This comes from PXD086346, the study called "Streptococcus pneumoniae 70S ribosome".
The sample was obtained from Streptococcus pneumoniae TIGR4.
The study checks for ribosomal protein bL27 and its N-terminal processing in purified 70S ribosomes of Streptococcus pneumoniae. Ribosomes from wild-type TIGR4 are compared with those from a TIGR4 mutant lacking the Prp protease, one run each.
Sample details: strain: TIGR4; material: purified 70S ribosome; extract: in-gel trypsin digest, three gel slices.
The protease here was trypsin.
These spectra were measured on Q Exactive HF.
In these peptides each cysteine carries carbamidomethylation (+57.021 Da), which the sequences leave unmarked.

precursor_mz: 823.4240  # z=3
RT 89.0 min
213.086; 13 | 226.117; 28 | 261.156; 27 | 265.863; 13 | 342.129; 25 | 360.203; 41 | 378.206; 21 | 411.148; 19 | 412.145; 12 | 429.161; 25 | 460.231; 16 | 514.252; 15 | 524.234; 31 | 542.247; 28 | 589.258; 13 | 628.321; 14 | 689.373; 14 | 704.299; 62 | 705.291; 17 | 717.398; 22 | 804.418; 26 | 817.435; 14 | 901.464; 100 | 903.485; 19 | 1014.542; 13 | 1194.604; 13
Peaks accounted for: y2 +NK 261.156 | y6 689.373 | y7 +D 804.418 | y8 +P 901.464 | y9 +I 1014.542 | b3 +ITY 378.206 | prec-18(3+) 817.435 | internal PDE 342.129 | internal PDES 429.161 | internal PDESI 542.247 | internal PQYAE 589.258
Match: ITYLPQYAEDLFIPDESIVNK
Certainty: 90%
Not ruled out: none in contention
Chemical formula: C115H174N24O36
Theoretical neutral mass: 2467.2523 Da
Intensity explained: 48%
Bonds covered: 6 of 20
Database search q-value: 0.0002
Precursor neutral mass: 2467.250 Da
Order not shown by the fragments: I1-Y3, L4-F12, E16-V19, N20-K21